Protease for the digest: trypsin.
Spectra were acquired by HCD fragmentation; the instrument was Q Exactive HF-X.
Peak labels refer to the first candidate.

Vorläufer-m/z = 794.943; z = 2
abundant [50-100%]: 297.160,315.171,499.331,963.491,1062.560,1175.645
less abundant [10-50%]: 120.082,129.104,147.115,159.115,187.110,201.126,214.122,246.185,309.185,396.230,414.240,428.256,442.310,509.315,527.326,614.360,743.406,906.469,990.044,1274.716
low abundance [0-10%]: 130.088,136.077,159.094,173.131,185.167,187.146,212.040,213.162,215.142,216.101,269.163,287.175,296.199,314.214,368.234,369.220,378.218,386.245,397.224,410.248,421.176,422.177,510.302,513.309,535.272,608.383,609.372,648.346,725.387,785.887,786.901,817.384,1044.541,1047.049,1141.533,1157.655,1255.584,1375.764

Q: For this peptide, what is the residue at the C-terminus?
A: That is lysine (K).

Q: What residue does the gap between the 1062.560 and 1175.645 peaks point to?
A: Between the peaks lies a gap of 113.085, matching leucine or isoleucine (L/I), for which the residue mass is 113.084.

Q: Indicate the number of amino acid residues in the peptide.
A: It has 15 residues.

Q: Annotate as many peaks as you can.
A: 147.115: y1+ +K; 246.185: y2+ +V; 442.310: y4+ +PV; 499.331: y5+ +G; 614.360: y6+ +N(deam); 743.406: y7+ +E; 906.469: y8+ +Y; 963.491: y9+ +G; 1062.560: y10+ +V; 1175.645: y11+ +I; 1274.716: y12+ +V; 1375.764: y13+ +T; 214.122: b2+ +VN; 315.171: b3+ +T; 414.240: b4+ +V; 527.326: b5+ +I; 129.104: y1-H2O+; 130.088: y1-NH3+; 725.387: y7-H2O+; 1044.541: y10-H2O+; 297.160: b3-H2O+; 396.230: b4-H2O+; 509.315: b5-H2O+; 510.302: b5-NH3+; 608.383: b6-H2O+; 609.372: b6-NH3+; 287.175: a3+; 386.245: a4+; 173.131: internal TV-CO; 185.167: internal VI-CO; 201.126: internal TV; 213.162: internal VI; 216.101: internal NT; 296.199: internal PVV; 314.214: internal TVI; 428.256: internal NTVI; 136.077: immonium Y

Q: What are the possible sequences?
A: VNTVIVGYEN(deam)GPVVK
How sure: almost certain
Next best: none